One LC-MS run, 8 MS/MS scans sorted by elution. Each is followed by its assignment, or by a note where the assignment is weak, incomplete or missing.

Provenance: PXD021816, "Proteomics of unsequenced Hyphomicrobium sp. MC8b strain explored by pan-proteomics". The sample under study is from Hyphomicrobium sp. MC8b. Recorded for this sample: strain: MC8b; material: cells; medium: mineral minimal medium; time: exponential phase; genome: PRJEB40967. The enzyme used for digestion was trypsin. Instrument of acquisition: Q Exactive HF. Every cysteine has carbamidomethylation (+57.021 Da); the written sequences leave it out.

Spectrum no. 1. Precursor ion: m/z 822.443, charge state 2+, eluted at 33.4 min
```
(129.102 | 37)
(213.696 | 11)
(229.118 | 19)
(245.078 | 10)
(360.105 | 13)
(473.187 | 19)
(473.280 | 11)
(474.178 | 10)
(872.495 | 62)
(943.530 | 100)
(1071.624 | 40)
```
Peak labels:
y4	473.280
y8	872.495
y9	943.530
y10	1071.624
b2	229.118
b4	473.187
int DE	245.078
int DDE	360.105
Candidates:
1. LDDEVKAGQTIAVQR selected as M+1: 0.90
Modifications: none
Molecular formula: C69H119N21O25
Cleavages seen: 6 of 14
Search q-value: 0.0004
Precursor neutral mass: 1642.871 Da (M+1 peak)

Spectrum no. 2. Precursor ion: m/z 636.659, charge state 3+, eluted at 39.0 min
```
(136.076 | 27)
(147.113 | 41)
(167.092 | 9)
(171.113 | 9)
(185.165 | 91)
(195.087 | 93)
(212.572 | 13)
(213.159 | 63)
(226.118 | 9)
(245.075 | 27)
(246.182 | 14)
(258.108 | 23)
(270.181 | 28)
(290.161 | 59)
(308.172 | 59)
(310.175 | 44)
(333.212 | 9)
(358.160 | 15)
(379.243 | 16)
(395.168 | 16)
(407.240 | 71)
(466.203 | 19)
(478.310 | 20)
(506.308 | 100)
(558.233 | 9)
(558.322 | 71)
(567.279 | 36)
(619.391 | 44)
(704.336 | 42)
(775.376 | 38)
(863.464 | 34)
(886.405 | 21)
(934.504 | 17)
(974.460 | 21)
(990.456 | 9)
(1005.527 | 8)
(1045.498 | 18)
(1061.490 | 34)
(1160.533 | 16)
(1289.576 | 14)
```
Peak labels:
y1	147.113
y2	246.182
y3	333.212
y5	558.322
y9	990.456
y10	1061.490
Candidates:
1. ALPHAEIIAADMDPQSVK selected as M+2: 0.70
2. other: 0.30
Precursor neutral mass: 1906.955 Da (M+2 peak)

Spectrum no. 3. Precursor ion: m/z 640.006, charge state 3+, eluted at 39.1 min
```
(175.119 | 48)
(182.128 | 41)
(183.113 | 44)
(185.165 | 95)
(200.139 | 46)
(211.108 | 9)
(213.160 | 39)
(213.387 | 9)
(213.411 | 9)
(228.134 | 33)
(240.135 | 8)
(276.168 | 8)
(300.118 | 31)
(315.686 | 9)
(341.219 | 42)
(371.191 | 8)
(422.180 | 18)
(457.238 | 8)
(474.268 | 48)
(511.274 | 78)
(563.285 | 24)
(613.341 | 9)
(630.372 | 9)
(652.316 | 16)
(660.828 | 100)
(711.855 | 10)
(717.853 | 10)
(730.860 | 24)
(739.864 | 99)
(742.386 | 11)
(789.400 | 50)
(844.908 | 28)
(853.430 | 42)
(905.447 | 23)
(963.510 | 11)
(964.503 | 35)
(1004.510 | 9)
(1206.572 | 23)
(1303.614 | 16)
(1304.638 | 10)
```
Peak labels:
y2	276.168
y4	474.268
y5	630.372
y5++	315.686
y8++	511.274
y11++	660.828
y13++	739.864
y14++	789.400
y15++	853.430
b2	213.160
b3	341.219
y4-NH3	457.238
y5-NH3	613.341
y6-NH3	742.386
y7-NH3	905.447
y8-NH3	1004.510
y10-NH3	1206.572
y11-NH3	1303.614
y11-NH3++	652.316
y13-H2O++	730.860
y15-NH3++	844.908
a2	185.165
int VQ-CO	200.139
int VQ	228.134
int PSD	300.118
Candidates:
1. IVQVGTPSDVYERPTSR(me): 0.70
2. IVQVGTPSDVYER(me)PTSR: 0.10
3. other: 0.20
Positional isomers that this scan does not fully resolve.
Precursor neutral mass: 1916.996 Da

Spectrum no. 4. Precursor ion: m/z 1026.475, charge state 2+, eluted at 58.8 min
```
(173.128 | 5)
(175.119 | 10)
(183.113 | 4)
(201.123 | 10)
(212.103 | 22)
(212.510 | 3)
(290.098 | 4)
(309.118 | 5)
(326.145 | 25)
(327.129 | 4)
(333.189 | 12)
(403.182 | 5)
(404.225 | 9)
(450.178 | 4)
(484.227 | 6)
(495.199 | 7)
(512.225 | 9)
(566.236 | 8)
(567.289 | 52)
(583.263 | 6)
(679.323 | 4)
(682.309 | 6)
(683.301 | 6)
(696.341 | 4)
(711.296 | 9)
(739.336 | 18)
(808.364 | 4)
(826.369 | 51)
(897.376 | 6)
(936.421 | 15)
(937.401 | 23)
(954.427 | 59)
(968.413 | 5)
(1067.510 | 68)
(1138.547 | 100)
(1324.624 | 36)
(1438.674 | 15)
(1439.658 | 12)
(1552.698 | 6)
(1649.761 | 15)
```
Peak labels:
y1	175.119
y3	333.189
y4	404.225
y5	567.289
y6	682.309
y7	739.336
y8	826.369
y9	954.427
b2	201.123
y8-H2O	808.364
y9-H2O	936.421
y9-NH3	937.401
b2-H2O	183.113
a2	173.128
int PN	212.103
int PNN	326.145
int DPN	327.129
int PNNW	512.225
int PNNWA	583.263
Candidates:
1. LSADPNNWAQQSGDYAGTR selected as M+1: 0.80
2. other: 0.20
Precursor neutral mass: 2050.935 Da (M+1 peak)

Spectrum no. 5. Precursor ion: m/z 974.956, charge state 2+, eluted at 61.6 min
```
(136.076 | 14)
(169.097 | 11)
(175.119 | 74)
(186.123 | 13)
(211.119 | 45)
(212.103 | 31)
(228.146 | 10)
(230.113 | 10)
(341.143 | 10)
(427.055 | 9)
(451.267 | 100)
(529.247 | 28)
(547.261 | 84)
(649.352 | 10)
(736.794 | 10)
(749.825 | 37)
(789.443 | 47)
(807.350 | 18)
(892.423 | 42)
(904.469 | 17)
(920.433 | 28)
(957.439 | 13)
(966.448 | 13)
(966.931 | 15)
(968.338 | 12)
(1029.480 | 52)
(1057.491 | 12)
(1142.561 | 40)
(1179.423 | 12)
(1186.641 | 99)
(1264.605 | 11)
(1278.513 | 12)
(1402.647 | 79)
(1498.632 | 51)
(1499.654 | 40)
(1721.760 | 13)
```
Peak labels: nothing assigned
Candidates: none found
Precursor neutral mass: 1947.897 Da

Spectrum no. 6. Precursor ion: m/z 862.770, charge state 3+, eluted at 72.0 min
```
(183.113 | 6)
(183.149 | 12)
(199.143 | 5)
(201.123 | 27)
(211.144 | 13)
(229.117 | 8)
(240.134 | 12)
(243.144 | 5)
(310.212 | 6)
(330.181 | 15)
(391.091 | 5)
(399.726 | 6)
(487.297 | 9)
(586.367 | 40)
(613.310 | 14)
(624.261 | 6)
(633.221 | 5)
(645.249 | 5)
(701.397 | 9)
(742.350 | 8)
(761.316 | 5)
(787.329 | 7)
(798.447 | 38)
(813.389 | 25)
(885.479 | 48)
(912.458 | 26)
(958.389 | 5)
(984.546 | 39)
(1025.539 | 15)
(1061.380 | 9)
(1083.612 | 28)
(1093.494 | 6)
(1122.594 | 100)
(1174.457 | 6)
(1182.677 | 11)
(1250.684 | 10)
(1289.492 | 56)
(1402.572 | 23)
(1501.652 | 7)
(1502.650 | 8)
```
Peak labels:
y4	613.310
y5	742.350
y6	813.389
y7	912.458
y8	1025.539
y9	1122.594
y10	1250.684
b2	201.123
b9	1093.494
b2-H2O	183.113
b3-H2O	330.181
int PLV	310.212
int CDD	391.091
Candidates:
1. VTFLNKCDDLEKPLVAEFYQR selected as M+1: 0.55
2. VTFLN(deam)KCDDLEKPLVAEFYQR: 0.35
The extra dalton could be deamidation or an isotope peak.
Precursor neutral mass: 2585.288 Da (M+1 peak)

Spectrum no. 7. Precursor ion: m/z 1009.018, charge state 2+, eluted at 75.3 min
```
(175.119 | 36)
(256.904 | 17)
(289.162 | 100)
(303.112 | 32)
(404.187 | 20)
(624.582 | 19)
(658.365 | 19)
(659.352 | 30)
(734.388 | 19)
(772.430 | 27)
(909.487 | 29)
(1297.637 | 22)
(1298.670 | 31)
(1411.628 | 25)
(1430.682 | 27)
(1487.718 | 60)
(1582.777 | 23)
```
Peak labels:
y1	175.119
y3	289.162
y4	404.187
y7	659.352
y8	772.430
y9	909.487
y13	1298.670
Candidates:
1. ALSYNGLGNAFHLAAIN(deam)GGR: 0.90
Modifications: deamidation on N17
Molecular formula: C89H137N27O27
Cleavages seen: 7 of 19
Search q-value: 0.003
Precursor neutral mass: 2016.021 Da

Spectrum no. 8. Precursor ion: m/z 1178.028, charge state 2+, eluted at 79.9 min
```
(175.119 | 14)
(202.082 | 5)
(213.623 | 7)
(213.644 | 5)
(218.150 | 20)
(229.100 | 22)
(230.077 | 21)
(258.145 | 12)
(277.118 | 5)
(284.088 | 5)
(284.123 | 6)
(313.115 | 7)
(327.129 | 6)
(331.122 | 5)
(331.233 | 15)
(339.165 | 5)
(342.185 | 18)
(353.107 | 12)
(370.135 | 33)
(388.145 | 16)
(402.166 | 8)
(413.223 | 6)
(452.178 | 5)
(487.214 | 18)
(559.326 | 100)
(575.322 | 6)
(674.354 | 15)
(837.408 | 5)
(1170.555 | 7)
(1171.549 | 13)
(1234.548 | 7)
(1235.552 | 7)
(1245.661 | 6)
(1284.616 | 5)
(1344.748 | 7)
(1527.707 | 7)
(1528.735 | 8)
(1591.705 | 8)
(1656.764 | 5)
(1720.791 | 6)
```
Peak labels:
y2	218.150
y3	331.233
y5	559.326
y6	674.354
y7	837.408
y10	1234.548
b2	230.077
b3	331.122
b4	388.145
b5	487.214
y10-CH4SO	1170.555
b3-H2O	313.115
b4-H2O	370.135
a2	202.082
int PM	229.100
int TGV	258.145
int FE	277.118
int PMI	342.185
int PMIA	413.223
y10-CH4SO M+1	1171.549
y10 M+1	1235.552
Candidates:
1. NDTGVFEGGEISM(ox)YYDPMIAK selected as M+2: 0.99
Modifications: oxidation on M13
Molecular formula: C103H153N23O36S2
Cleavages seen: 10 of 20
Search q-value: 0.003
Precursor neutral mass: 2354.041 Da (M+2 peak)